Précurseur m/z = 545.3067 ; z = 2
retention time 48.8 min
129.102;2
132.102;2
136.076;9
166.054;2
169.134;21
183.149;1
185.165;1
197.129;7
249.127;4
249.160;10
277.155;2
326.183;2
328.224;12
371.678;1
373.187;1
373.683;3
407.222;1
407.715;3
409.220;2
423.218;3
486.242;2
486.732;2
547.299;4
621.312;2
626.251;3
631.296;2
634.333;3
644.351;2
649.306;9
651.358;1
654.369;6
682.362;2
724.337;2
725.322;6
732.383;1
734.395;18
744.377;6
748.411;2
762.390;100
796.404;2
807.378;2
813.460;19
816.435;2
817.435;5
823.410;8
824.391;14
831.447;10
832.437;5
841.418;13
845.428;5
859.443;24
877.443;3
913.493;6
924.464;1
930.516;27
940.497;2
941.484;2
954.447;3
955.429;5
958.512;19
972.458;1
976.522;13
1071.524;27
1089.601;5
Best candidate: IYNRSQPVL (confidence 99%)
PTMs: none
Elemental formula: C49H80N14O14
Error: +0.9 ppm
Explained intensity: 66%
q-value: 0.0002
Source protein: Long-chain-fatty-acid--CoA ligase 5 (ACSL5, Q9ULC5)
Neutral mass: 1088.599 Da
Residues the ladder does not order: N3-R4
Labelled peaks: 132.102 y1 | 328.224 y3 | 813.460 y7 | 976.522 y8 | 277.155 b2 | 547.299 b4 | 634.333 b5 | 762.390 b6 | 859.443 b7 | 958.512 b8 | 373.187 b3-H2O | 744.377 b6-H2O | 940.497 b8-H2O | 941.484 b8-NH3 | 249.160 a2 | 734.395 a6 | 831.447 a7 | 930.516 a8 | 1089.601 precursor | 169.134 int. PV-CO | 197.129 int. PV | 486.242 int. NRSQ | 136.076 immonium Y

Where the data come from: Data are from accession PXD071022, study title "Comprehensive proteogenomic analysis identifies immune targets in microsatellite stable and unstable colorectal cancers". This one is from Homo sapiens. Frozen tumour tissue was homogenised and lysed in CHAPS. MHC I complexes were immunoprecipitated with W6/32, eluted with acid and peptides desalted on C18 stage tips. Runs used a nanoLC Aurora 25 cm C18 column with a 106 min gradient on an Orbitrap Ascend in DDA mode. Conditions of this sample: material: primary tumor tissue (large intestine); clinical group: colorectal adenocarcinoma; extract: HLA class I peptides (W6/32 immunoprecipitation). The peptides were analyzed without enzymatic digestion. What were the spectra measured on? Orbitrap Ascend.